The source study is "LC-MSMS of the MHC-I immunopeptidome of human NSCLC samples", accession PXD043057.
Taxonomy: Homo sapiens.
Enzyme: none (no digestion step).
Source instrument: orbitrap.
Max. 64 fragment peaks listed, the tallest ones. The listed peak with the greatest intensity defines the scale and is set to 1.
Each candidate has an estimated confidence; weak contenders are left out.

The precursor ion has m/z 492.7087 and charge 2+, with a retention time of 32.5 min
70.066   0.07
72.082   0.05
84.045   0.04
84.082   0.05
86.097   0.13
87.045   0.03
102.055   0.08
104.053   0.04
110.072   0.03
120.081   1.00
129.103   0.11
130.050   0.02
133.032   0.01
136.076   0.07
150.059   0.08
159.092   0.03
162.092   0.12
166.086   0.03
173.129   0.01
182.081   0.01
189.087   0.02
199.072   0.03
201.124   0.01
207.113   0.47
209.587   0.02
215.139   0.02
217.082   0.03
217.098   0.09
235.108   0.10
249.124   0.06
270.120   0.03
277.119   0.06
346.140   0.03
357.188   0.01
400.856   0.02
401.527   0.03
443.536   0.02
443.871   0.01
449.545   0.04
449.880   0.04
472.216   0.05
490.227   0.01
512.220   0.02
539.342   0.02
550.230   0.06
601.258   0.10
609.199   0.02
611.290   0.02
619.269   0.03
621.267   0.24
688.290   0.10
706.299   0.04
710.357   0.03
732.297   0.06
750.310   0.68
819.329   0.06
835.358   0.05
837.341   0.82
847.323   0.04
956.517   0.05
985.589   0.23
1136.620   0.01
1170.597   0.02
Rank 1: FSEAREDM
Estimated confidence: high
Other contenders: none close
Modified residues: none
Chemical formula: C40H61N11O16S
Calculated monoisotopic mass: 983.4018 Da
Precursor error: +1.0 ppm
Share of listed intensity explained: 68%
Backbone bonds with an ion: 5 of 7
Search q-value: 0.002
Labelled peaks: 150.059 (y1), 550.230 (y4), 621.267 (y5), 750.310 (y6), 837.341 (y7), 235.108 (b2), 835.358 (b7), 732.297 (y6-H2O), 819.329 (y7-H2O), 217.098 (b2-H2O), 346.140 (b3-H2O), 207.113 (a2), 189.087 (SE-CO internal), 199.072 (SE-H2O internal), 217.082 (SE internal), 357.188 (EAR internal), 472.216 (ARED internal), 84.045 (Imm-E-H2O), 102.055 (Imm-E), 104.053 (Imm-M), 120.081 (Imm-F)